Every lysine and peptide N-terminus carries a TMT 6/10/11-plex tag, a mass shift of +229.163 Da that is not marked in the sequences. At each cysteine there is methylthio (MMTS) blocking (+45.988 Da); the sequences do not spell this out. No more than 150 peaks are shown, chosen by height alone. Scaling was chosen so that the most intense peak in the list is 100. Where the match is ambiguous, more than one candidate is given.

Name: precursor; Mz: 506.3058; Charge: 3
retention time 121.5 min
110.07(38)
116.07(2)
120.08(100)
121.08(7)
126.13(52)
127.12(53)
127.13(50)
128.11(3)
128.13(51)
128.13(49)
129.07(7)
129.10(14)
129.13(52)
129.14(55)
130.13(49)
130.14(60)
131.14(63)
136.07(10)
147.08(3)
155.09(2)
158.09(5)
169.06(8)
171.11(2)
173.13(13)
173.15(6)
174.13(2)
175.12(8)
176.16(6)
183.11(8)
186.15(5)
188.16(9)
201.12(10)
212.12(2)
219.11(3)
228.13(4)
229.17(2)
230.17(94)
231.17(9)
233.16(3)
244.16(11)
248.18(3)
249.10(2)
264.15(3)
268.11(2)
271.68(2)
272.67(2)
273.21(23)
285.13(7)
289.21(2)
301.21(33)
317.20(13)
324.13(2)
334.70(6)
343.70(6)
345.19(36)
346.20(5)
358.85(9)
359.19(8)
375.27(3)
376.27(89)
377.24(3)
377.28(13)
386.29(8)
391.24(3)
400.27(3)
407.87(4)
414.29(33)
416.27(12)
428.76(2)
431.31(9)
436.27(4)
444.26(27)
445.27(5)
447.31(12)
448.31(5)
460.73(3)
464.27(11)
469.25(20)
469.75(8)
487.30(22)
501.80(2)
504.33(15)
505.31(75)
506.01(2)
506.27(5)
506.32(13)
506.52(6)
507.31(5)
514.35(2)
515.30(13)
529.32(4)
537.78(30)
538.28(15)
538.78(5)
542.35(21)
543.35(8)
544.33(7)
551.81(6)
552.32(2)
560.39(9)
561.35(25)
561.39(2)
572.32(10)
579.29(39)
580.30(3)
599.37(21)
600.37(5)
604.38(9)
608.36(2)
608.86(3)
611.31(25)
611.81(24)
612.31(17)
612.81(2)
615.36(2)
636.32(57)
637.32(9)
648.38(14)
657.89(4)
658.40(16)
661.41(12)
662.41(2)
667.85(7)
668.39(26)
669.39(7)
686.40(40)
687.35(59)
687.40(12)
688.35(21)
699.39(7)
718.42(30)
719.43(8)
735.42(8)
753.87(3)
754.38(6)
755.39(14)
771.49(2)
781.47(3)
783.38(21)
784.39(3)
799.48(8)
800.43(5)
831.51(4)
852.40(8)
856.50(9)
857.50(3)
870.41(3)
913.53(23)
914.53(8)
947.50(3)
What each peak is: 376.27 y1; 604.38 y3; 661.41 y4; 718.42 y5; 831.51 y6; 608.86 y10^2+; 301.21 b1; 414.29 b2; 542.35 b3; 599.37 b4; 686.40 b5; 799.48 b6; 856.50 b7; 913.53 b8; 487.30 y2-18; 244.16 y2-18^2+; 668.39 b5-18; 781.47 b6-18; 273.21 a1; 386.29 a2; 514.35 a3; 658.40 a5; 771.49 a6; 228.13 int. LGG; 230.17 intact tag; 126.13 reporter ion; 127.12 reporter ion; 127.13 reporter ion; 128.13 reporter ion; 128.13 reporter ion; 129.13 reporter ion; 129.14 reporter ion; 130.13 reporter ion; 130.14 reporter ion; 131.14 reporter ion; 231.17 intact tag 13C; 377.28 y1 13C; 543.35 b3 13C; 600.37 b4 13C; 662.41 y4 13C; 669.39 b5-18 13C; 687.40 b5 13C; 719.43 y5 13C; 857.50 b7 13C; 914.53 b8 13C
Rank 1: ALQGSLGGVEK
Reliability: 0.99
Calculated mass: 1515.9026 Da
Neutral mass: 1515.896 Da
Stretches of unproven order: V9-E10
Apparently also in the isolation window: DVAGDIFHQQCKR (4+, m/z 506.01): 175.12 y1; 444.26 b2; 515.30 b3; 572.32 b4; 687.35 b5; 800.43 b6; 947.50 b7

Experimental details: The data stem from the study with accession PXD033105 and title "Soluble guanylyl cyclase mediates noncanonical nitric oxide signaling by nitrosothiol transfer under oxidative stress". The study's record names Mus musculus and Rattus norvegicus. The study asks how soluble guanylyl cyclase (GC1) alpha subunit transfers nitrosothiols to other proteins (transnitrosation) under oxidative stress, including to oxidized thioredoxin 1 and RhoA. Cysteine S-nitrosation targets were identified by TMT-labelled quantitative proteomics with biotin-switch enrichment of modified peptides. Digestion was done with trypsin. Mass spectrometer used: Q Exactive HF.